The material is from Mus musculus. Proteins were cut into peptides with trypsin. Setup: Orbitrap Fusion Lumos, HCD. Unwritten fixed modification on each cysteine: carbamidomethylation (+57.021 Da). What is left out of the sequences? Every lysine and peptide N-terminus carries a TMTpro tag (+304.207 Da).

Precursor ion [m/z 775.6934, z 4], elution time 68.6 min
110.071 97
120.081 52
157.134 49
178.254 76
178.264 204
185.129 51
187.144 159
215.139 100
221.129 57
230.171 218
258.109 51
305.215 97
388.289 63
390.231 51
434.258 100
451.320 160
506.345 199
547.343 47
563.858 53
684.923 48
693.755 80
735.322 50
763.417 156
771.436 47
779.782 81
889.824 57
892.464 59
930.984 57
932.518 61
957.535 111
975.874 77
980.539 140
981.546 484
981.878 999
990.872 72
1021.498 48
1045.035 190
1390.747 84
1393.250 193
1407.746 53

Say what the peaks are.
305.215 tag ion, 434.258 b1, 451.320 y1, 506.345 y3 2+, 547.343 b2, 563.858 y4 2+, 684.923 y6 2+, 693.755 y12 3+, 763.417 b4, 771.436 prec-NH3 4+, 779.782 y14 3+, 892.464 b5, 930.984 b13 2+, 1021.498 b6, 1045.035 b15 2+

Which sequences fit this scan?
1. ELTDEEAERLQLEIDQKK, 0.99

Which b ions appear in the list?
b1, b2, b4, b5, b6, b13 and b15.

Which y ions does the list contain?
y1, y3, y4, y6, y12 and y14.

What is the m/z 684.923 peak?
m/z 684.923 is identified as y6 2+, representing the last 6 residues (EIDQKK), charge 2+.

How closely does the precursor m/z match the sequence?
From the calculated m/z, 775.6893, an error of +5.3 ppm follows.